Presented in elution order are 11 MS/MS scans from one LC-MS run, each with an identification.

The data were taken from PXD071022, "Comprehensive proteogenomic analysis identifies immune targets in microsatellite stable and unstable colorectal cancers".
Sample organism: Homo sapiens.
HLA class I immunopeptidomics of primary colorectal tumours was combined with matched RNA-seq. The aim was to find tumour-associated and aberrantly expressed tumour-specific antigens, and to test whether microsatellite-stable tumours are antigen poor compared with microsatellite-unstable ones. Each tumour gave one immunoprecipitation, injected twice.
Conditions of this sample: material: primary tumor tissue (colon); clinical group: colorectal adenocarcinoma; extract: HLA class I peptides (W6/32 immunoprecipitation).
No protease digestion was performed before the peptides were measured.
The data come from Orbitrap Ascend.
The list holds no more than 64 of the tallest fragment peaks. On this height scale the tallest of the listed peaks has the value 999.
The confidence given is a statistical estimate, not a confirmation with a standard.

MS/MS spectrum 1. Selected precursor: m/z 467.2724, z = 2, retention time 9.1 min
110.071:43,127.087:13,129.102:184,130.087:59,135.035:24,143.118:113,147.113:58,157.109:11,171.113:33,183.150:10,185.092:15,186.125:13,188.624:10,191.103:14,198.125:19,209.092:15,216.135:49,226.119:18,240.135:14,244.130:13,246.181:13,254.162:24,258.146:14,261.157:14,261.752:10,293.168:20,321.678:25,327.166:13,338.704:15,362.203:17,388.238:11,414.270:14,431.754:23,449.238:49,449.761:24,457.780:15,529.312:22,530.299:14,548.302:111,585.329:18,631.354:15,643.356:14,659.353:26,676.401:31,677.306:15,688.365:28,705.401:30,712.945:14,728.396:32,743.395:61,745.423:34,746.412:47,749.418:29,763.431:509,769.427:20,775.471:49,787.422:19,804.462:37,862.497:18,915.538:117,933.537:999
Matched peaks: 147.113 y1 +K; 261.157 y2 +N; 362.203 y3 +T; 449.238 y4 +S; 548.302 y5 +V; 676.401 y6 +K; 338.704 y6(2+); 763.431 y7 +S; 862.497 y8 +V; 431.754 y8(2+); 171.113 b2 +AV; 258.146 b3 +S; 787.422 b8; 129.102 y1-H2O; 130.087 y1-NH3; 244.130 y2-NH3; 530.299 y5-H2O; 745.423 y7-H2O; 746.412 y7-NH3; 240.135 b3-H2O; 769.427 b8-H2O; 143.118 a2; 933.537 prec; 414.270 internal-VSKV
Peptide: AVSKVSTNK [0.99]
Theoretical neutral mass: 932.5291 Da; Mass error: +1.2 ppm; Bond coverage: 8 of 8; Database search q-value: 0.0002

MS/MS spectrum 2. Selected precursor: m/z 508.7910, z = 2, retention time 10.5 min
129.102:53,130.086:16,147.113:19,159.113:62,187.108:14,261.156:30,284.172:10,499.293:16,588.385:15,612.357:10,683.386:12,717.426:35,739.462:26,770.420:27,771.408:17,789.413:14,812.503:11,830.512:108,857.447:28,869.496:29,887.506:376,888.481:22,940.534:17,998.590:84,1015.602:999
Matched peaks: 147.113 y1 +K; 789.413 y7; 888.481 y8 +V; 771.408 b7; 129.102 y1-H2O; 130.086 y1-NH3
Peptide: KVQTANEVK [0.90]
Theoretical neutral mass: 1015.5662 Da; Mass error: +1.2 ppm; Bond coverage: 4 of 8; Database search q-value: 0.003

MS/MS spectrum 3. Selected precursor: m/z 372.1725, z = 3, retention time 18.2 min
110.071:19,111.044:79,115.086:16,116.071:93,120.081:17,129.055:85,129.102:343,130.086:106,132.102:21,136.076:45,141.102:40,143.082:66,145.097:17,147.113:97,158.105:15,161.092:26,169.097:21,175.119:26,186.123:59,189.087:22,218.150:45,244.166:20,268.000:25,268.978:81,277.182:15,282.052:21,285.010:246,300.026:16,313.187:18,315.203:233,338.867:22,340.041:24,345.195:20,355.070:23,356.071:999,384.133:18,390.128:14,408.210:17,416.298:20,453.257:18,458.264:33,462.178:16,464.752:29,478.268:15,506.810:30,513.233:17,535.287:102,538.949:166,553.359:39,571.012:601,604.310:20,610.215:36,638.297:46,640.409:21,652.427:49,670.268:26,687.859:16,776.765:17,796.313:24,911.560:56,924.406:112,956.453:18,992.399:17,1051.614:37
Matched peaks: 147.113 y1 +K; 218.150 y2 +A; 315.203 y3 +P; 158.105 y3(2+); 478.268 y4 +Y; 535.287 y5 +G; 638.297 y6 +C; 189.087 b2 +ST; 129.102 y1-H2O; 130.086 y1-NH3; 161.092 a2; 136.076 imm. Y
Peptide: STCGKCGYPAK [0.99]
Theoretical neutral mass: 1113.4947 Da; Mass error: +0.9 ppm; Bond coverage: 7 of 10; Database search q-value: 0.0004

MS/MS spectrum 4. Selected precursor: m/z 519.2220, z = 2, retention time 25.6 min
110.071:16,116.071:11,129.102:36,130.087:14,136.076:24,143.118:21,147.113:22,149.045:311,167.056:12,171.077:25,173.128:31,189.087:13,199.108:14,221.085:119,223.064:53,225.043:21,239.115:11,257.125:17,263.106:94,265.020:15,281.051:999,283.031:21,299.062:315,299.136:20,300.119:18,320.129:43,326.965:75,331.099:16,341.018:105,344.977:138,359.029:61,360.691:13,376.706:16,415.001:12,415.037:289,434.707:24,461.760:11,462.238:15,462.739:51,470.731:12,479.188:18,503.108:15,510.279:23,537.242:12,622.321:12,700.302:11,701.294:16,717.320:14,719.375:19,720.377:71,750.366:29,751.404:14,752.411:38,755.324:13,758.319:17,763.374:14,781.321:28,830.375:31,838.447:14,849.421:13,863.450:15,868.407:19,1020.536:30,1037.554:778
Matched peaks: 263.106 y2 +PM(ox); 320.129 y3 +G; 781.321 y7; 257.125 b2 +QQ; 199.108 y2-CH4SO; 717.320 y7-CH4SO; 239.115 b2-H2O; 537.242 b5-H2O; 700.302 b6-H2O; 701.294 b6-NH3; 758.319 b7-NH3; 136.076 imm. Y
Peptide: QQPSNYGPM(ox) [0.90]
Theoretical neutral mass: 1036.4284 Da; Mass error: +1.0 ppm; Bond coverage: 3 of 8; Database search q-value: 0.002

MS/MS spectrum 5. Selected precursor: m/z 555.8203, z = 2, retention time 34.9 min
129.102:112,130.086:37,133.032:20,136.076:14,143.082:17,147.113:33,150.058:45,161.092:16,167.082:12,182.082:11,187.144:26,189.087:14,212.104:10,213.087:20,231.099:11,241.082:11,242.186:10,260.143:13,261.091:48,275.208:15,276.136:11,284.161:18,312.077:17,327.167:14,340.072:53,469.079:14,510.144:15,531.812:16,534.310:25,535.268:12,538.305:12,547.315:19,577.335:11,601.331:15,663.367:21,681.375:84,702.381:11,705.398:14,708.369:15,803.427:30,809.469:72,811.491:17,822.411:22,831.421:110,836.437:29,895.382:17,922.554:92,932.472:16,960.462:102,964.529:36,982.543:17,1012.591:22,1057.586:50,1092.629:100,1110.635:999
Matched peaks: 147.113 y1 +K; 275.208 y2 +K; 534.310 y4 +QM; 681.375 y5 +F; 809.469 y6 +K; 922.554 y7 +I; 189.087 b2 +ST; 577.335 b5 +IKF; 705.398 b6 +Q; 836.437 b7 +M; 964.529 b8 +K; 129.102 y1-H2O; 130.086 y1-NH3; 284.161 b3-H2O; 161.092 a2; 1110.635 prec
Peptide: STIKFQMKK [0.99]
Theoretical neutral mass: 1109.6267 Da; Mass error: -0.6 ppm; Bond coverage: 7 of 8; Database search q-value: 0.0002

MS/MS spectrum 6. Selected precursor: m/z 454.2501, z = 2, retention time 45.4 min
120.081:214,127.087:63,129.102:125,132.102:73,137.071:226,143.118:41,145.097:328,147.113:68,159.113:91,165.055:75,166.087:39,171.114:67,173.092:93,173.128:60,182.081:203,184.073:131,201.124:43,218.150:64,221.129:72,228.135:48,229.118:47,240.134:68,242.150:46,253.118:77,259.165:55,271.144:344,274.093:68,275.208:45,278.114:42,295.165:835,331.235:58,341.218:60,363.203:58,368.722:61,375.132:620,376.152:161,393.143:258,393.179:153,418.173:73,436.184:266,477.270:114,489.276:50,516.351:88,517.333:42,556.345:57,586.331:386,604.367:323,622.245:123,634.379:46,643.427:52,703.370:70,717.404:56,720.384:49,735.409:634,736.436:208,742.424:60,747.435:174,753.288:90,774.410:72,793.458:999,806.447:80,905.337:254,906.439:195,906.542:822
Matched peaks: 147.113 y1 +K; 218.150 y2 +A; 331.235 y3 +L; 517.333 y5 +SV; 604.367 y6 +S; 735.409 y7 +M; 806.447 y8 +A; 173.092 b2 +TA; 129.102 y1-H2O; 201.124 y2-NH3; 717.404 y7-H2O; 145.097 a2
Peptide: TAMSSVLAK [0.99]
Theoretical neutral mass: 906.4845 Da; Mass error: +1.3 ppm; Bond coverage: 7 of 8; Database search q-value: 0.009

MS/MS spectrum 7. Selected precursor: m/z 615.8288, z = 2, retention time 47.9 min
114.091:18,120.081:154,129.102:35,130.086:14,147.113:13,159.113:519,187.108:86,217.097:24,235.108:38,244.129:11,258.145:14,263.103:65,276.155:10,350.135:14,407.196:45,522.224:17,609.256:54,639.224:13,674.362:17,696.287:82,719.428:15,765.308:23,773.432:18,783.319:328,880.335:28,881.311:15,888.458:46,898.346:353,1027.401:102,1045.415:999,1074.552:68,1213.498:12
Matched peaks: 147.113 y1 +K; 674.362 y5; 773.432 y6 +V; 888.458 y7 +D; 1074.552 y9 +SV; 244.129 b3 +GVS; 130.086 y1-NH3; 129.102 a2
Peptide: GVSVDVHQVYK [0.90]
Theoretical neutral mass: 1229.6404 Da; Mass error: +2.1 ppm; Bond coverage: 6 of 10; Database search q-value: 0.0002
Apparently also in the isolation window: SVFDSSSDMEK/2 at m/z 616.26, with 187.108 b2; 276.155 y2; 407.196 y3; 522.224 y4; 609.256 y5; 696.287 y6; 783.319 y7; 898.346 y8; 1045.415 y9

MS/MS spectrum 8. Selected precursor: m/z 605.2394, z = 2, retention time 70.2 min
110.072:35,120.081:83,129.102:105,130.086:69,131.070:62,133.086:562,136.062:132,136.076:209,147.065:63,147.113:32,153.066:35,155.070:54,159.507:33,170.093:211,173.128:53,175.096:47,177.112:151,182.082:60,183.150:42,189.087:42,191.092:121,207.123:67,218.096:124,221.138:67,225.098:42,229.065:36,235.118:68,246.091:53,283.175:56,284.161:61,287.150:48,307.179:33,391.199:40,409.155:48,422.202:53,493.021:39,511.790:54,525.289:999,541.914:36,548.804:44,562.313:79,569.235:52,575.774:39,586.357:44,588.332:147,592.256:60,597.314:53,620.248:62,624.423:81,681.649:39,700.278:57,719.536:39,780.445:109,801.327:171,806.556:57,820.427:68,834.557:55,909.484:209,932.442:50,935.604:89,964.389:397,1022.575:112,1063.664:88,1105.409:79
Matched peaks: 182.082 y1 +Y; 569.235 y4 +SHY; 700.278 y5 +M; 801.327 y6 +T; 964.389 y7 +Y; 246.091 b2 +NM; 409.155 b3 +Y; 229.065 b2-NH3; 218.096 a2; 110.072 imm. H; 136.076 imm. Y
Peptide: NMYTMSHYY [0.99]
Theoretical neutral mass: 1208.4631 Da; Mass error: +1.0 ppm; Bond coverage: 5 of 8; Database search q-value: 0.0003
Apparently also in the isolation window: STIEFKNMLK/2 at m/z 605.83, with 147.113 y1; 189.087 b2; 780.445 y6; 820.427 b7; 909.484 y7; 1022.575 y8

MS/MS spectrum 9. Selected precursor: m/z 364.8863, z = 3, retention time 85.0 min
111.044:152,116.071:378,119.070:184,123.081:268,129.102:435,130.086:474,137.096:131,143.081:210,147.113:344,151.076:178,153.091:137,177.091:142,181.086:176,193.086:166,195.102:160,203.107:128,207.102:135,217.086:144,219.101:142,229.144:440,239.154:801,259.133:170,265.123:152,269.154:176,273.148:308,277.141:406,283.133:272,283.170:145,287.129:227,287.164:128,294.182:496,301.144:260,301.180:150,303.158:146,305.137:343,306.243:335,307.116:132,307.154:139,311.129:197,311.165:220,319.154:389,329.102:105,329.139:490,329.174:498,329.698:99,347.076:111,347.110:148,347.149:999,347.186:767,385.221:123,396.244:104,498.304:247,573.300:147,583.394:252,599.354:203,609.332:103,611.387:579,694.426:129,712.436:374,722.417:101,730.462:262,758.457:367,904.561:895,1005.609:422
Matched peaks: 147.113 y1 +K; 294.182 y2 +F; 396.244 y6(2+); 904.561 y7 +L; 1005.609 y8 +T; 573.300 b5; 129.102 y1-H2O; 130.086 y1-NH3
Peptide: STLRDLIFK [0.99]
Theoretical neutral mass: 1091.6339 Da; Mass error: +2.9 ppm; Bond coverage: 6 of 8; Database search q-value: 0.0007

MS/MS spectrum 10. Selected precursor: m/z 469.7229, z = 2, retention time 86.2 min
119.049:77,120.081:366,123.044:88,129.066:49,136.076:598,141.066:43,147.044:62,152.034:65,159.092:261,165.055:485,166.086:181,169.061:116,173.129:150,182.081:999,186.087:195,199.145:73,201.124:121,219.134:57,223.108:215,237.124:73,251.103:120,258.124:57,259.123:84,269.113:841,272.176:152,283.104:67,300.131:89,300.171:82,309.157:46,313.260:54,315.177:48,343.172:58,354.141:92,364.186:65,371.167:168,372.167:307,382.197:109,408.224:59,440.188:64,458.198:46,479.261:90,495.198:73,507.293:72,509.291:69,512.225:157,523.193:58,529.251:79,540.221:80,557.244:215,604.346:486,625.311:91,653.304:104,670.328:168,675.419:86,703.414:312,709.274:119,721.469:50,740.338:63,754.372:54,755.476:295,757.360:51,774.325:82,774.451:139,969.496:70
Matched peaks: 182.081 y1 +Y; 269.113 y2 +S; 382.197 y3 +L; 186.087 b2 +GQ; 300.131 b3 +N; 371.167 b4 +A; 557.244 b5 +W; 670.328 b6 +L; 757.360 b7 +S; 251.103 y2-H2O; 364.186 y3-H2O; 169.061 b2-NH3; 283.104 b3-NH3; 354.141 b4-NH3; 540.221 b5-NH3; 653.304 b6-NH3; 740.338 b7-NH3; 343.172 a4; 529.251 a5; 173.129 internal-LS-CO; 201.124 internal-LS; 258.124 internal-AW; 272.176 internal-WL-CO; 300.171 internal-WL; 372.167 internal-NAW; 136.076 imm. Y; 159.092 imm. W
Peptide: GQNAWLSY [0.99]
Theoretical neutral mass: 937.4294 Da; Mass error: +2.0 ppm; Bond coverage: 6 of 7; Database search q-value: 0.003

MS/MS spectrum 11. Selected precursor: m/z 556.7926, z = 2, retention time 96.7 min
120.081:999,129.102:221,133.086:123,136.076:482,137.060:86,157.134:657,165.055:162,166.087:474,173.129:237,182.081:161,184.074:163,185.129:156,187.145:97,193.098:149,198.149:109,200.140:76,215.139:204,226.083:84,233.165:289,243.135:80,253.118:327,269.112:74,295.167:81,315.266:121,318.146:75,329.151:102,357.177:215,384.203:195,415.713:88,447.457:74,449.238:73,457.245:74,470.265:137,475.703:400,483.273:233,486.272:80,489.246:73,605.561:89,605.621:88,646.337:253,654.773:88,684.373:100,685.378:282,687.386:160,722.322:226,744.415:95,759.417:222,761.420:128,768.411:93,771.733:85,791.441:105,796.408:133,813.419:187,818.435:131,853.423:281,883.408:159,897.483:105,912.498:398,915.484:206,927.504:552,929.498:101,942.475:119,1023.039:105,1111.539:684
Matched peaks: 166.087 y1 +F; 253.118 y2 +S; 384.203 b3 +FVH; 483.273 b4 +V; 646.337 b5 +Y; 759.417 b6 +I; 449.238 y4-H2O; 929.498 b8-H2O; 120.081 imm. F; 136.076 imm. Y
Peptide: FVHVYITSF [0.99]
Theoretical neutral mass: 1111.5702 Da; Mass error: +0.4 ppm; Bond coverage: 6 of 8; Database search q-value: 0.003